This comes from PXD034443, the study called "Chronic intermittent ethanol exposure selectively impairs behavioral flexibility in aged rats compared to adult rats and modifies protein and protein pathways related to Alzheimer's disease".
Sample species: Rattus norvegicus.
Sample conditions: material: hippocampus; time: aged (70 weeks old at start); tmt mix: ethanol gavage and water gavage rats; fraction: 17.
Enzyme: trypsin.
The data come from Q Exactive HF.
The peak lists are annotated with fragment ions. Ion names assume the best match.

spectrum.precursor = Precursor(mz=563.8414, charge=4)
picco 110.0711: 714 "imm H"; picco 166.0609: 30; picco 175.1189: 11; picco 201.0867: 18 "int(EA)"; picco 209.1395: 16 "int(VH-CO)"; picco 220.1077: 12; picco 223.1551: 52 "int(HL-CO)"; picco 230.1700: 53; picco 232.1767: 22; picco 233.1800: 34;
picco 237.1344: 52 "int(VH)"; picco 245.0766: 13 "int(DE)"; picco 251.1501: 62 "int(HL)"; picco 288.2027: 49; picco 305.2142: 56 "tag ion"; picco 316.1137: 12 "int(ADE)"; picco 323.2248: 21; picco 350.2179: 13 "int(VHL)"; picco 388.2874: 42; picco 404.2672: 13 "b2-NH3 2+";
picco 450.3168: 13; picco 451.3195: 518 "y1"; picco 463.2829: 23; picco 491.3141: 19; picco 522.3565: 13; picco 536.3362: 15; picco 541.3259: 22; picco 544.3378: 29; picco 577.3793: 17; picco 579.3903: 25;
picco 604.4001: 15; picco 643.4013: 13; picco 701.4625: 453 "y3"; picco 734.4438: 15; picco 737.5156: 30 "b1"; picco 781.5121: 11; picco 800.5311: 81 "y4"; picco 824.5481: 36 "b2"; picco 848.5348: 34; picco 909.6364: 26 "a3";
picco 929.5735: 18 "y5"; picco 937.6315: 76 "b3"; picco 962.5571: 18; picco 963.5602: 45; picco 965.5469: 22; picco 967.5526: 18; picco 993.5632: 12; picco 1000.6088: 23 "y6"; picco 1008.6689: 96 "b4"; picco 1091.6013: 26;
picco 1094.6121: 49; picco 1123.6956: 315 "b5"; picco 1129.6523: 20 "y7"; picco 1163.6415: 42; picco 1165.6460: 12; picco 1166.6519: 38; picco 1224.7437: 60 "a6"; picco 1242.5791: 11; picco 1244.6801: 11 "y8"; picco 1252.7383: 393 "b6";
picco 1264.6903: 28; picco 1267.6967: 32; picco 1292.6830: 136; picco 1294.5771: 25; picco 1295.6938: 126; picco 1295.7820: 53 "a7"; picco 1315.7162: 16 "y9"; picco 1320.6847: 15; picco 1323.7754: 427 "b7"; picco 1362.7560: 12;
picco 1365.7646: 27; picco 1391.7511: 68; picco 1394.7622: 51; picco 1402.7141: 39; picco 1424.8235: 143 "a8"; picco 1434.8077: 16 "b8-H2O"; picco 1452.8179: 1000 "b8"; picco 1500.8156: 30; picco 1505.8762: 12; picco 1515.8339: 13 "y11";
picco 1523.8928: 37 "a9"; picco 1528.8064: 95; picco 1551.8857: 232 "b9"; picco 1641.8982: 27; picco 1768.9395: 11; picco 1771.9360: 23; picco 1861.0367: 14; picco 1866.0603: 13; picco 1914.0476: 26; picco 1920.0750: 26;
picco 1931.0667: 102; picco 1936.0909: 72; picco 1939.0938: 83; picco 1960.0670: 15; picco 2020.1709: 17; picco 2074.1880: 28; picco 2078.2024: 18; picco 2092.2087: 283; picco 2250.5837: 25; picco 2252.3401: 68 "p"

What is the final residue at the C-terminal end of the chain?
K (lysine).

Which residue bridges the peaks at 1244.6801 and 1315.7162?
A difference of 71.0361 is observed; it matches alanine (A), residue mass 71.0371.

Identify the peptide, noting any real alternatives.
{"(+304.21)-K(+304.21)SLADEAEVHLK(+304.21)": "high"}

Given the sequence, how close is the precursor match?
Since the calculated m/z is 563.8412, the error works out to +0.3 ppm.

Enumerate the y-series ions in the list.
y1, y3, y4, y5, y6, y7, y8, y9 and y11.

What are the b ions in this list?
b1, b2, b3, b4, b5, b6, b7, b8 and b9.

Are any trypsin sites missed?
It contains 1, located after K1.